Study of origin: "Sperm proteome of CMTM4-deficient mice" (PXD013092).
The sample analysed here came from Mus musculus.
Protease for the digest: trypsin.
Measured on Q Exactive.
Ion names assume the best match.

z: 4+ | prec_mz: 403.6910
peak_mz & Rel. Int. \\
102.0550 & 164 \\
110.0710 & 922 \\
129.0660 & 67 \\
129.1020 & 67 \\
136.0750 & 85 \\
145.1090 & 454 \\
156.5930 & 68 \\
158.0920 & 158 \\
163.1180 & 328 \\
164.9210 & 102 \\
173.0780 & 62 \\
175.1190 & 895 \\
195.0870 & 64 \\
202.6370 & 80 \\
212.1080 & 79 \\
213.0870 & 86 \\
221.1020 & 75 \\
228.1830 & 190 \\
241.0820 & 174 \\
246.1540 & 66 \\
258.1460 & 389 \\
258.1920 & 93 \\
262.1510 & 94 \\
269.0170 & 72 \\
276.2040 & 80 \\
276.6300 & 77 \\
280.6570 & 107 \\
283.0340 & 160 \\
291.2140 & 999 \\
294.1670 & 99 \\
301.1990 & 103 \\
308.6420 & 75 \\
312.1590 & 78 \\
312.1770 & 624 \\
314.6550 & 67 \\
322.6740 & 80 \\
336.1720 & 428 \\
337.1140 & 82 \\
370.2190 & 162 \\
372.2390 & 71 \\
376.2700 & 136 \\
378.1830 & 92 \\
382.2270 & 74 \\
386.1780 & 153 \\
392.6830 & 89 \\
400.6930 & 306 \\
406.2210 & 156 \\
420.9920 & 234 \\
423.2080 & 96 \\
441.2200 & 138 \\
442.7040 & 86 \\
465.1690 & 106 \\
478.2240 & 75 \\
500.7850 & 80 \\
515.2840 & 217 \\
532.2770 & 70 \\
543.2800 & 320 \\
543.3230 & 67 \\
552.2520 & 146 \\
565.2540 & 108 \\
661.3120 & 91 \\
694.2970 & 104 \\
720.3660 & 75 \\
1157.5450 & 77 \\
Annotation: 175.1190 y1 +R | 312.1770 y2 +H | 156.5930 y2^2 | 441.2200 y3 +E | 406.2210 b2 +[+144.1021]-NF | 543.2800 b3 +H | 336.1720 b4^2 +Q | 400.6930 b5^2 +E | 158.0920 y1-NH3 | 294.1670 y2-H2O | 423.2080 y3-H2O | 212.1080 y3-H2O^2 | 552.2520 y4-NH3 | 276.6300 y4-NH3^2 | 515.2840 a3 | 102.0550 imm. E | 110.0710 imm. H | 145.1090 tag ion
Putative IDs:
1. [+144.1021]-NFHQEENQEHR (confidence 0.99)
PTMs: an iTRAQ 4-plex tag on the N-terminus; Theoretical neutral mass: 1610.7308 Da; Error: +2.6 ppm; Explained intensity: 48%; Bond coverage: 7 of 10; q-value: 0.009; Measured neutral mass: 1610.735 Da; Order not shown by the fragments: N1-F2, E6-Q8